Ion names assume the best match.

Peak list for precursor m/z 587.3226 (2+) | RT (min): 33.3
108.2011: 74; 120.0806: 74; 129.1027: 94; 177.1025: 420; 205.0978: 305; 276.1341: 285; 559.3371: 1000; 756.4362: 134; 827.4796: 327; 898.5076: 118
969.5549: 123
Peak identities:
177.1025: a2
827.4796: y8
205.0978: b2
276.1341: b3
756.4362: y7
969.5549: y10
898.5076: y9
129.1027: y1-H2O
120.0806: imm. F
Top hit: GFAAAGIRPGEK
Posterior probability: 0.90
Modifications: none; Formula: C52H84N16O15; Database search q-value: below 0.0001; Neutral mass: 1172.631 Da

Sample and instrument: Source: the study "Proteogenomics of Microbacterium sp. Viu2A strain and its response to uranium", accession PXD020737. The sample originates from Microbacterium sp. The sample: strain: Viu2A. Proteins were digested with trypsin. Analysis was carried out on Q Exactive HF.